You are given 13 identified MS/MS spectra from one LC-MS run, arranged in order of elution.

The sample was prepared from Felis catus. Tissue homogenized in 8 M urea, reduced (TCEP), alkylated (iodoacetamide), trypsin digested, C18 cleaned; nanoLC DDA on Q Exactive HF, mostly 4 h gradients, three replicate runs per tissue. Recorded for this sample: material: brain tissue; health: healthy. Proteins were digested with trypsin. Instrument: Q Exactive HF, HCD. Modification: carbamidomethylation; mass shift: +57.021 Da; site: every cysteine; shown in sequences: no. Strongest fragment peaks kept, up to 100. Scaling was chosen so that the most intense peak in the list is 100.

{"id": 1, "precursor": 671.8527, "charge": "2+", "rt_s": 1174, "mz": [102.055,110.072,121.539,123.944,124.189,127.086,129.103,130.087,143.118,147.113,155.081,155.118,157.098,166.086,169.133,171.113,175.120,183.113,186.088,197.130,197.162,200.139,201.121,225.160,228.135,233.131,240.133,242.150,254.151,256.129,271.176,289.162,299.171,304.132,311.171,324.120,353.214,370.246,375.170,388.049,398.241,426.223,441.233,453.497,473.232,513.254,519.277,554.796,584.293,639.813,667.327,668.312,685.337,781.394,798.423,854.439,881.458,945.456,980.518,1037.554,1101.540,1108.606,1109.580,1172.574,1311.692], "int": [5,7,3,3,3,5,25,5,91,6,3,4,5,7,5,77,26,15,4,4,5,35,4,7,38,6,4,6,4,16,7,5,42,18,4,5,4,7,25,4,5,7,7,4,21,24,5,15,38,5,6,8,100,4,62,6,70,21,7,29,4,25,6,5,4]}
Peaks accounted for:
175.120	y1 +R
289.162	y2 +N
426.223	y3 +H
513.254	y4 +S
584.293	y5 +A
685.337	y6 +T
798.423	y7 +I
945.456	y8 +M[Oxidation]
473.232	y8²⁺
1101.540	y10 +GV
1172.574	y11 +A
171.113	b2 +AV
242.150	b3 +A
299.171	b4 +G
398.241	b5 +V
667.327	y6-H2O
668.312	y6-NH3
781.394	y7-NH3
881.458	y8-CH4SO
441.233	y8-CH4SO²⁺
1037.554	y10-CH4SO
143.118	a2
271.176	a4
370.246	a5
129.103	internal GV-CO
157.098	internal GV
228.135	internal VAG
304.132	internal GVM[Oxidation]
375.170	internal AGVM[Oxidation]
110.072	imm H
Interpretation: AVAGVM[Oxidation]ITASHNR
How sure: 99%
Mods: oxidation on M6; Elemental formula: C55H95N19O18S; Theoretical neutral mass: 1341.6823 Da; Precursor error: +6.3 ppm

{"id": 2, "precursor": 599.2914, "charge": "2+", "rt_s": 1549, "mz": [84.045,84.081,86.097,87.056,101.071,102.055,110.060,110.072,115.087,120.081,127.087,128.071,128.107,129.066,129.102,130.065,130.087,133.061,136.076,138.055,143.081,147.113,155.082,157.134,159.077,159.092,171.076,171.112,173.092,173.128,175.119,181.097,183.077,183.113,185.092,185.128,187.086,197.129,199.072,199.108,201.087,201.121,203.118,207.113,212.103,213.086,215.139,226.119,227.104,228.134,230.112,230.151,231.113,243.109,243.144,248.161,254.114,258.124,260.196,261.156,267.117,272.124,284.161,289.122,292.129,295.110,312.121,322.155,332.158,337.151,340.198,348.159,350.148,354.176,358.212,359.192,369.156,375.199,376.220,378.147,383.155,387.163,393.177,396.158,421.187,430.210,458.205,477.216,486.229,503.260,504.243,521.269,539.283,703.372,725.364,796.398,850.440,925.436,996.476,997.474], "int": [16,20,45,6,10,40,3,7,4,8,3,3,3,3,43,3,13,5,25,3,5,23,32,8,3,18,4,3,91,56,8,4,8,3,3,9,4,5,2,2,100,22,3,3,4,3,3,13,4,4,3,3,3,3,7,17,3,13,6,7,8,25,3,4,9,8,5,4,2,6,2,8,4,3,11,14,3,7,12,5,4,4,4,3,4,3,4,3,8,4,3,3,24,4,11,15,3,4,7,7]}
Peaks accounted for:
147.113	y1 +K
248.161	y2 +T
376.220	y3 +Q
539.283	y4 +Y
725.364	y5 +W
796.398	y6 +A
925.436	y7 +E
996.476	y8 +A
201.087	b2 +AE
272.124	b3 +A
129.102	y1-H2O
130.087	y1-NH3
230.151	y2-H2O
358.212	y3-H2O
359.192	y3-NH3
521.269	y4-H2O
354.176	y5-H2O²⁺
183.077	b2-H2O
254.114	b3-H2O
383.155	b4-H2O
173.092	a2
212.103	internal QT-H2O
230.112	internal QT
258.124	internal AW
292.129	internal YQ
322.155	internal WY-CO
350.148	internal WY
369.156	internal EAW-H2O
387.163	internal EAW
393.177	internal YQT
421.187	internal AWY
458.205	internal AEAW
84.045	imm E-H2O
84.081	imm K-NH3
101.071	imm Q
102.055	imm E
136.076	imm Y
159.092	imm W
Interpretation: AEAEAWYQTK at M+1
How sure: 90%
Mods: none; Elemental formula: C54H77N13O18; Theoretical neutral mass: 1195.5510 Da
Another precursor seems to contribute: SIM[Oxidation]FTVQNKN (2+), giving y1 133.061, y2 261.156, b3 348.159, y3 375.199, y4 503.260, y6 703.372, y7 850.440, y8 997.474

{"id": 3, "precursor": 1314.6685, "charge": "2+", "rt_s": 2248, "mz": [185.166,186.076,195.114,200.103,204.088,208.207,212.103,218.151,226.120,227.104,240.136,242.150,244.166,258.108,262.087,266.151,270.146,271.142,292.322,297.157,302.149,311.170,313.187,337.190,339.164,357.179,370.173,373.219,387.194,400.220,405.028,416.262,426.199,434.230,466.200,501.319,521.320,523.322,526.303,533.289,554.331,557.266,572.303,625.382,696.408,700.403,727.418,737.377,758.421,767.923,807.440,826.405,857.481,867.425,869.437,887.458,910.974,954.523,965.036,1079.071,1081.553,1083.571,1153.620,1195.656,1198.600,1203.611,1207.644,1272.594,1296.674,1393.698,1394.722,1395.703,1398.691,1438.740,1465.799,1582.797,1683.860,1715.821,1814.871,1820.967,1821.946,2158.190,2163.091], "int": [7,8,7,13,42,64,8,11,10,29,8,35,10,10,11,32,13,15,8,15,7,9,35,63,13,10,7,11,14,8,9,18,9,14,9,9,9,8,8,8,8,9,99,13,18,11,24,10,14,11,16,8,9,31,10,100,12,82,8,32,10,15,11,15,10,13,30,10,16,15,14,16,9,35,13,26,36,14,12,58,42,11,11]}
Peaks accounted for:
373.219	y3 +PTR
501.319	y4 +K
727.418	y6 +PE
1153.620	y10
1438.740	y13 +PTS
1582.797	y15 +GS
1683.860	y16 +T
262.087	b2 +NM[Oxidation]
Interpretation: NM[Oxidation]TVEQLLTGSPTSPTVEPEKPTR
How sure: 90%
Mods: oxidation on M2; Elemental formula: C111H186N30O41S; Theoretical neutral mass: 2627.3112 Da; Precursor error: +4.3 ppm

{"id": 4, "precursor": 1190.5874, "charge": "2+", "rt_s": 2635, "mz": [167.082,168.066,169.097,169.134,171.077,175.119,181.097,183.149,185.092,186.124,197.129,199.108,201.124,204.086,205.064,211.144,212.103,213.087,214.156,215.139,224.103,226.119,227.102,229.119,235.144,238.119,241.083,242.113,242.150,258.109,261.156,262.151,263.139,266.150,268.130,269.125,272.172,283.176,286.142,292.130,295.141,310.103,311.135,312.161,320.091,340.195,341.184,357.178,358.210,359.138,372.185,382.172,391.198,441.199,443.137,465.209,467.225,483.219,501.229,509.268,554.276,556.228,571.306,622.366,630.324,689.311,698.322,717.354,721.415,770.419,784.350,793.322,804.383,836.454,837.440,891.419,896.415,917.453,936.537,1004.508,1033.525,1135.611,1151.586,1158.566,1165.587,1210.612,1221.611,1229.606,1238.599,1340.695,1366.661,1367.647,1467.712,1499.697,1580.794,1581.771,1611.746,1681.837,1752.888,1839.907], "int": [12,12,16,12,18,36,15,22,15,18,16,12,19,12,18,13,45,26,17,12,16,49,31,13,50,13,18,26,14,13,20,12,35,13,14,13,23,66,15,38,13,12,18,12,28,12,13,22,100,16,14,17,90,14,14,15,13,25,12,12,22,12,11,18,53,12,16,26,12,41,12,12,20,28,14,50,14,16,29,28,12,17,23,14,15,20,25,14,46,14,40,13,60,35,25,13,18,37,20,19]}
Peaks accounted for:
175.119	y1 +R
262.151	y2 +S
630.324	y6
717.354	y7 +S
804.383	y8 +S
891.419	y9 +S
1004.508	y10 +I
1151.586	y11 +F
1238.599	y12 +S
1366.661	y13 +Q
1467.712	y14 +T
1580.794	y15 +L
1681.837	y16 +T
1752.888	y17 +A
1839.907	y18 +S
1229.606	b13
224.103	internal PGS-H2O
242.113	internal PGS
501.229	internal PGSSAT
Interpretation: ADLPGSSATLTQSFISSSPSSPSR
How sure: 98%
Mods: none; Elemental formula: C100H162N28O39; Theoretical neutral mass: 2379.1554 Da; Precursor error: +2.0 ppm

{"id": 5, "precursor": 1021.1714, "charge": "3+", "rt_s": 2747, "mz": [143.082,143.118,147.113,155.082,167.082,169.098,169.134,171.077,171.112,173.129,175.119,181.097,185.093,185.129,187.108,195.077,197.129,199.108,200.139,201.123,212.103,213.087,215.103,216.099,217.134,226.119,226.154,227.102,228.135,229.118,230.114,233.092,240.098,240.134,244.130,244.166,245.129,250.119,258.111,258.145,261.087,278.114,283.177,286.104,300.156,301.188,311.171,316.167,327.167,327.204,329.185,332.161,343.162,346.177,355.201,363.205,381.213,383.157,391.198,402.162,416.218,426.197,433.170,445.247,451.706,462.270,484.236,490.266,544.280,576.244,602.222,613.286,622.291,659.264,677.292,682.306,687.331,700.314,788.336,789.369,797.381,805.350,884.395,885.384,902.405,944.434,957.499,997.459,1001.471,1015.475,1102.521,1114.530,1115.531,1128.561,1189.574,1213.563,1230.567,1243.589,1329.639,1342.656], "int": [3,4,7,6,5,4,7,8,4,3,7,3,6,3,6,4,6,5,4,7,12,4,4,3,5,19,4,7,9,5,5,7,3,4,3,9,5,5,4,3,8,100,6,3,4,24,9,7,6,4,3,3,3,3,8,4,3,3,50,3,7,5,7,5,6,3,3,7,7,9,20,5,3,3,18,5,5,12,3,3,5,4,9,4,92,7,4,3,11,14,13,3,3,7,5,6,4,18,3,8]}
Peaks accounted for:
147.113	y1 +K
244.166	y2 +P
301.188	y3 +G
416.218	y4 +D
576.244	y5 +C
677.292	y6 +T
805.350	y7 +Q
902.405	y8 +P
451.706	y8²⁺
1001.471	y9 +V
1329.639	y12 +VQT
278.114	b2 +YN
391.198	b3 +I
490.266	b4 +V
1189.574	b10
226.154	y2-H2O
283.177	y3-H2O
884.395	y8-H2O
885.384	y8-NH3
261.087	b2-NH3
250.119	a2
363.205	a3
462.270	a4
155.082	internal GP
167.082	internal SP-H2O
169.134	internal VP-CO
173.129	internal TV-CO
185.093	internal SP
185.129	internal AL
187.108	internal DV-CO
197.129	internal VP
199.108	internal PE-CO
200.139	internal NI-CO
201.123	internal TV
212.103	internal QT-H2O
215.103	internal DV
217.134	internal PF-CO
226.119	internal PQ
227.102	internal PE
228.135	internal NI
229.118	internal LD
230.114	internal QT
240.134	internal EK-H2O
245.129	internal PF
258.145	internal EK
300.156	internal ALD
311.171	internal VQT-H2O
316.167	internal PFA
327.167	internal PQT
327.204	internal NIV
329.185	internal VQT
332.161	internal SPF
343.162	internal DVQ
544.280	internal PFALD
602.222	internal PQTCD
613.286	internal PEKEE
700.314	internal PEKEES
Interpretation: YNIVPEKEESPFALDVQTVPQTCDGPK
How sure: 99%
Mods: only the fixed ones; Elemental formula: C135H209N33O46S; Theoretical neutral mass: 3060.4750 Da; Precursor error: +5.7 ppm

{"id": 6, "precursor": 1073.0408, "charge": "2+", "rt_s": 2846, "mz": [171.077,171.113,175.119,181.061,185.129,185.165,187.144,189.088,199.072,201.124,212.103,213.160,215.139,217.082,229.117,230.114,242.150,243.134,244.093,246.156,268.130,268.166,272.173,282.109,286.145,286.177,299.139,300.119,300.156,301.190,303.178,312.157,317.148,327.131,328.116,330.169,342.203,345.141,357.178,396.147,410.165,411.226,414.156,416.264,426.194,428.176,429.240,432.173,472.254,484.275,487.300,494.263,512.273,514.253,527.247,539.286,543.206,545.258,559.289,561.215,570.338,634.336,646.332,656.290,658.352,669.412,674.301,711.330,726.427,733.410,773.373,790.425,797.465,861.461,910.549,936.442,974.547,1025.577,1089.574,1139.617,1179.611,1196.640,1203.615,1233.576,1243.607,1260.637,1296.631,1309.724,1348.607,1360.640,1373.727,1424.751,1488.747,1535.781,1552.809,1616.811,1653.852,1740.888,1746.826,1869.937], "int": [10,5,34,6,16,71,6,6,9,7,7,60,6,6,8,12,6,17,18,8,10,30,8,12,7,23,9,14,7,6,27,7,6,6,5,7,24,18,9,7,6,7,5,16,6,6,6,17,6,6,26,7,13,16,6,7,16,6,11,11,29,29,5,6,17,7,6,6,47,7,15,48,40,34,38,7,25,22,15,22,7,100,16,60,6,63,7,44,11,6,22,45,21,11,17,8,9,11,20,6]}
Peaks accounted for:
175.119	y1 +R
246.156	y2 +A
472.254	y4 +PE
559.289	y5 +S
658.352	y6 +V
773.373	y7 +D
936.442	y8 +Y
1233.576	y11 +PAE
1348.607	y12 +D
1746.826	y16
185.129	b2 +LA
286.177	b3 +T
268.166	b3-H2O
Interpretation: LATLPSTLDPAEYDVSPEAR
How sure: 99%
Mods: none; Elemental formula: C94H149N23O34; Theoretical neutral mass: 2144.0637 Da; Precursor error: +1.5 ppm
Another precursor seems to contribute: VIESTQDLGNDLAGVM[Oxidation]ALQR (2+), giving b2 213.160, y2 303.178, b3 342.203, y3 416.264, y4 487.300, y5 634.336, y7 790.425, y8 861.461, y9 974.547, y10 1089.574, y11 1203.615, y12 1260.637, y13 1373.727, y14 1488.747, y15 1616.811

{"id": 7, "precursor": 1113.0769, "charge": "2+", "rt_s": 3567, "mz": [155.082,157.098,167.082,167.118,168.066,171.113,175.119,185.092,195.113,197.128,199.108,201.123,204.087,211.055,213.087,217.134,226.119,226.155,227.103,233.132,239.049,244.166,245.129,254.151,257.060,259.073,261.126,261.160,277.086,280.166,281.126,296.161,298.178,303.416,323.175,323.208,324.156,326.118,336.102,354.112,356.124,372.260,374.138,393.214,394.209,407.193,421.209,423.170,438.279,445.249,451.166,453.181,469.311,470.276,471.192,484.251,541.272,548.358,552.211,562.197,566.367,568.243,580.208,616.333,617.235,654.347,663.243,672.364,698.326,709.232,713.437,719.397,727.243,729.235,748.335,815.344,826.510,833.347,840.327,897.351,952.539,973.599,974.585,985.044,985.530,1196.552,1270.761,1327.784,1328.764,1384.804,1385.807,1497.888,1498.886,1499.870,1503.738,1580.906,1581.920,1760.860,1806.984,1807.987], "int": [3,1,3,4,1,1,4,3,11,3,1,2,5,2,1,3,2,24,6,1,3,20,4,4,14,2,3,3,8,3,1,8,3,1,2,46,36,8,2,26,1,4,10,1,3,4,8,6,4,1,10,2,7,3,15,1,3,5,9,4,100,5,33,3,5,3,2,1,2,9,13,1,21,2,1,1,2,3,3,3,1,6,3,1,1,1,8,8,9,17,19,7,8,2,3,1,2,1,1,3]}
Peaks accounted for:
244.166	y2 +PK
372.260	y3 +K
469.311	y4 +P
566.367	y5 +P
713.437	y6 +F
973.599	y8 +FI
1270.761	y11 +PSI
1327.784	y12 +G
1384.804	y13 +G
1497.888	y14 +L
226.155	y2-H2O
280.166	internal PSI-H2O
298.178	internal PSI
323.208	internal PPK
324.156	internal PPE
374.138	internal PEM[Oxidation]
421.209	internal PPPE
445.249	internal PSIF
470.276	internal FPPK
471.192	internal PPEM[Oxidation]
568.243	internal PPPEM[Oxidation]
1385.807	y13+i
1498.886	y14+i
Interpretation: CPPPEM[Oxidation]LGGPSIFIFPPKPK
How sure: 98%
Mods: oxidation on M6; Elemental formula: C105H161N23O26S2; Theoretical neutral mass: 2224.1425 Da; Precursor error: -1.4 ppm

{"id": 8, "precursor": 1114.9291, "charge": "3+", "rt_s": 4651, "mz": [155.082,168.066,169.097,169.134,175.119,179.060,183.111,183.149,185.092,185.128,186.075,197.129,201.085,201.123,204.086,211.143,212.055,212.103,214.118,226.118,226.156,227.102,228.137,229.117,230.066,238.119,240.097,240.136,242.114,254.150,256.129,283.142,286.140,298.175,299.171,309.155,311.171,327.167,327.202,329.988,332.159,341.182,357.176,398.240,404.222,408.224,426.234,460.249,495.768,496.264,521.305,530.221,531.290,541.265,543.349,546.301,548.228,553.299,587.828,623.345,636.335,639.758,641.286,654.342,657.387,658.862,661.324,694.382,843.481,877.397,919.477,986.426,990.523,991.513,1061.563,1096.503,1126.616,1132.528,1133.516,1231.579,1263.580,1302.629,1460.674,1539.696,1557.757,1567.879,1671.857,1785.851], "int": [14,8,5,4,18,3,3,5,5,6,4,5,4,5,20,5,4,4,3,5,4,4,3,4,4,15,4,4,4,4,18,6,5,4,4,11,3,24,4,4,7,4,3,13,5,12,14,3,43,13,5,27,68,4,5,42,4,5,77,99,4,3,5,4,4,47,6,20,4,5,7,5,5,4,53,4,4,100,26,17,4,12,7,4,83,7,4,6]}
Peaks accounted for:
175.119	y1 +R
404.222	y4 +AAS
546.301	y6 +AA
661.324	y7 +D
877.397	y9 +SE
1132.528	y12 +PSA
1231.579	y13 +V
1302.629	y14 +A
1460.674	y16 +GT
1557.757	y17 +P
1785.851	y19 +DL
211.143	b2 +LP
553.299	b6
654.342	b7 +T
919.477	b10 +PPA
990.523	b11 +A
1061.563	b12 +A
636.335	b7-H2O
183.149	a2
1671.857	precursor²⁺
214.118	internal GVG
238.119	internal PGT-H2O
254.150	internal PGV
256.129	internal PGT
286.140	internal VGE
311.171	internal PGVG
327.167	internal PGTA
327.202	internal AAAL
357.176	internal AAVD
408.224	internal PPAAA
426.234	internal PGTAV
521.305	internal PPAAAL
Interpretation: LPGVGETPPAAALAAAAVDLPGTAVPSASEDAAAASR
How sure: 90%
Mods: none; Elemental formula: C144H236N40O51; Theoretical neutral mass: 3341.7103 Da; Precursor error: +16.5 ppm

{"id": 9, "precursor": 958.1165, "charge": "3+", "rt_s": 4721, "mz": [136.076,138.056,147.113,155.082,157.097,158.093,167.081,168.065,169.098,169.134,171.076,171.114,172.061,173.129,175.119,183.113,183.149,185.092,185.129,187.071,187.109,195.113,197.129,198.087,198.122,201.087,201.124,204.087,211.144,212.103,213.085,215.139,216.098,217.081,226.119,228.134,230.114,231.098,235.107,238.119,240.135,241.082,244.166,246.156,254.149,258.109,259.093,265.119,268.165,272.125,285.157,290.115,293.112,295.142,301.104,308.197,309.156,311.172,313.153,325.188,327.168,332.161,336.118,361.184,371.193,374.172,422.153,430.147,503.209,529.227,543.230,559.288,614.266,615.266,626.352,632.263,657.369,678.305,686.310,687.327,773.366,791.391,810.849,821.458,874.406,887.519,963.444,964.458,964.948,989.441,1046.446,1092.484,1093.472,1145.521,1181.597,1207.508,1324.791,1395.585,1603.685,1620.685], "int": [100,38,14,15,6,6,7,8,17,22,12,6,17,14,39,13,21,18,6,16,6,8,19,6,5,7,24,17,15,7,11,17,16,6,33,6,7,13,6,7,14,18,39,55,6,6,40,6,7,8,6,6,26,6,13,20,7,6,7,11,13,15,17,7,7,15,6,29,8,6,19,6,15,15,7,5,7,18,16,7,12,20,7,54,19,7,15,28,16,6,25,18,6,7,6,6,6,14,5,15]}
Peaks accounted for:
175.119	y1 +R
246.156	y2 +A
361.184	y3 +D
678.305	y6 +STE
791.391	y7 +L
963.444	y9 +GD
1092.484	y10 +E
1207.508	y11 +D
1395.585	y13 +ST
1620.685	y15 +PQ
810.849	y15²⁺
964.458	y18²⁺ +PPL
187.071	b2 +GE
158.093	y1-NH3
1603.685	y15-NH3
Interpretation: GELSPSFLNPPLPQSTDEGDLSTEDAR
How sure: 90%
Mods: none; Elemental formula: C122H190N32O48; Theoretical neutral mass: 2871.3410 Da; Precursor error: -4.6 ppm

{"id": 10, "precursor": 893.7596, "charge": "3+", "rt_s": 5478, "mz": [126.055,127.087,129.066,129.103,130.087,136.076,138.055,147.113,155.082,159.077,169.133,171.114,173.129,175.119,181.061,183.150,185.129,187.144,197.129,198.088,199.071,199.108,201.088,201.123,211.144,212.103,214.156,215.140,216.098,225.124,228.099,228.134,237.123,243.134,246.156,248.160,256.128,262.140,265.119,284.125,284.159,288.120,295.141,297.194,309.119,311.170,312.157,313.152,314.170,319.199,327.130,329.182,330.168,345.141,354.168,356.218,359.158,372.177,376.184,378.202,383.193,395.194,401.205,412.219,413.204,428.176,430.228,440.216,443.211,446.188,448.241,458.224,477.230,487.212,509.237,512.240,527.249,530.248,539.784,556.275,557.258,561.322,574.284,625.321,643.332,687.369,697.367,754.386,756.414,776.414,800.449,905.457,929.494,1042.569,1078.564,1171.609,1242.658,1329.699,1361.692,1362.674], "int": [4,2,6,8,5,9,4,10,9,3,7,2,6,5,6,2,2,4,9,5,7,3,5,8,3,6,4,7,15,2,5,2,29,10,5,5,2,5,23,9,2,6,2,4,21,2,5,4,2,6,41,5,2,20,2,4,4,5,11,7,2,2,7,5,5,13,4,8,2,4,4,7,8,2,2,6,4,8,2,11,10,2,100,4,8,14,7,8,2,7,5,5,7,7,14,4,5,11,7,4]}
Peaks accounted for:
175.119	y1 +R
246.156	y2 +A
697.367	y7
754.386	y8 +G
1078.564	y12
539.784	y12²⁺
1361.692	y15 +PGE
201.123	b2 +SI
330.168	b3 +E
312.157	b3-H2O
173.129	a2
Interpretation: SIELDGTFVGAEVPGEPGGLGPGPAEAR
How sure: 90%
Mods: none; Elemental formula: C117H183N31O41; Theoretical neutral mass: 2678.3188 Da; Precursor error: -23.1 ppm
Another precursor seems to contribute: ESQISAEIELLPTNDK (2+), giving y1 147.113, y2 262.140, b3 345.141, y3 376.184, b4 458.224, y4 477.230, y5 574.284, y6 687.369, y7 800.449, y8 929.494, y11 1242.658, y12 1329.699

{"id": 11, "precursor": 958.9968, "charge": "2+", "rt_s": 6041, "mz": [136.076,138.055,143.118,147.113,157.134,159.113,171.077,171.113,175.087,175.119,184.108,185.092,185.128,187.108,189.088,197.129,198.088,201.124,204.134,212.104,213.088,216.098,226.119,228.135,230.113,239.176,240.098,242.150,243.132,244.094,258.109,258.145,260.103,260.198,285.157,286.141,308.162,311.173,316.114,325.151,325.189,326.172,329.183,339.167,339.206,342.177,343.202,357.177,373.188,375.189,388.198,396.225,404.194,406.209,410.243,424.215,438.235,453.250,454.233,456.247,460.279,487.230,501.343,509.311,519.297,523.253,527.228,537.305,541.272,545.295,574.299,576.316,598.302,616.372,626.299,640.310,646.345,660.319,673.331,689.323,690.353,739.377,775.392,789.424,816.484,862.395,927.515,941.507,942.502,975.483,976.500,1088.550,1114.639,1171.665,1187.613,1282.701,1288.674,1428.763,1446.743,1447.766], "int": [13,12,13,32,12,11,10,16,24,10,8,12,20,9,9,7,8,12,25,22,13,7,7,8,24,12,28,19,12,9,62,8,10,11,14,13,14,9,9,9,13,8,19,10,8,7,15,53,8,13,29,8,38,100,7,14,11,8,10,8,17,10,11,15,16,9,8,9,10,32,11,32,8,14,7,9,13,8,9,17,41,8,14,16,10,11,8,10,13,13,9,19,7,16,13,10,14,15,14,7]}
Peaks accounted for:
147.113	y1 +K
260.198	y2 +I
460.279	y4 +EA
646.345	y6 +AD
775.392	y7 +E
1088.550	y10 +EAI
1187.613	y11 +V
1288.674	y12 +T
1446.743	y14 +SA
230.113	b2 +QT
343.202	b3 +L
941.507	y9-H2O
212.104	b2-H2O
213.088	b2-NH3
325.189	b3-H2O
326.172	b3-NH3
453.250	b4-H2O
454.233	b4-NH3
541.272	b5-NH3
Interpretation: QTLQSATVEAIEADEAIK
How sure: 99%
Mods: none; Elemental formula: C81H137N21O32; Theoretical neutral mass: 1915.9739 Da; Precursor error: +2.7 ppm
Another precursor seems to contribute: STSVIEQGGIQTVDQLIK (2+), giving b2 189.088, b4 375.189, y4 501.343, y5 616.372, y7 816.484

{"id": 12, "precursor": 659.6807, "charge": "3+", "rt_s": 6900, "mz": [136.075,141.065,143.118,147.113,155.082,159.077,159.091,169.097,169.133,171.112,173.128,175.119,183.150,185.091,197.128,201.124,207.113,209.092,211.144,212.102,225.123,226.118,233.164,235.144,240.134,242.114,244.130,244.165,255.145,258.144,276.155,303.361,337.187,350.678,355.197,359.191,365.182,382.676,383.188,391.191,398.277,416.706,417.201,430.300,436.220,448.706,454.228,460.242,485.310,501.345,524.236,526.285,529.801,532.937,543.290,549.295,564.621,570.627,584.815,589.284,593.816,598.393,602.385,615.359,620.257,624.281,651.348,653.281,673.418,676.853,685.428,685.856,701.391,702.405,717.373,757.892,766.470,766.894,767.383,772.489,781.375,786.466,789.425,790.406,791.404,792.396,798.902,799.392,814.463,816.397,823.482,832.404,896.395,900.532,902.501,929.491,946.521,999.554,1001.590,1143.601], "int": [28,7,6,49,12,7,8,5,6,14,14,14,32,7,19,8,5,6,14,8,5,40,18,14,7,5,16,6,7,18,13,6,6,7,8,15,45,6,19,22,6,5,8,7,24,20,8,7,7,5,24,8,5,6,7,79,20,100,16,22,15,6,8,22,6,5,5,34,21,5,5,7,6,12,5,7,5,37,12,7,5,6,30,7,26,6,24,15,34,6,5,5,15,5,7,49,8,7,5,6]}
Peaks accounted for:
175.119	y1 +R
615.359	y5
702.405	y6 +S
789.425	y7 +S
902.501	y8 +L
999.554	y9 +P
1143.601	y11 +GS
624.281	b7
255.145	y2-NH3
816.397	b9-H2O
Interpretation: FGGASGFPLGSPLSSPVFPR
How sure: 90%
Mods: none; Elemental formula: C93H137N23O25; Theoretical neutral mass: 1976.0156 Da; Precursor error: +2.4 ppm

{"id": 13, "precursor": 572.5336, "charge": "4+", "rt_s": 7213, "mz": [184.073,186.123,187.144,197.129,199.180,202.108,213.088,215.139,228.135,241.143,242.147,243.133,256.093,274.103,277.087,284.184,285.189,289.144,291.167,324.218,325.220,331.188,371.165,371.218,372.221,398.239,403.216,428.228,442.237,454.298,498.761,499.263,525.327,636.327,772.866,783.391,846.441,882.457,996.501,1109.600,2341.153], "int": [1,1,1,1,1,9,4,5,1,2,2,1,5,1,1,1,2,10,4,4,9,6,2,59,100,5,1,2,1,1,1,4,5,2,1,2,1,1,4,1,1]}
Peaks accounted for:
291.167	y3 +SGK
428.228	y4 +H
499.263	y5 +A
636.327	y6 +H
783.391	y7 +F
882.457	y8 +V
996.501	y9 +N
498.761	y9²⁺
1109.600	y10 +I
274.103	b3 +GSE
186.123	y2-H2O
256.093	b3-H2O
Interpretation: GSELETAM[Oxidation]ETLINVFHAHSGK
How sure: 90%
Mods: oxidation on M8; Elemental formula: C98H155N27O34S; Theoretical neutral mass: 2286.0950 Da; Precursor error: +4.5 ppm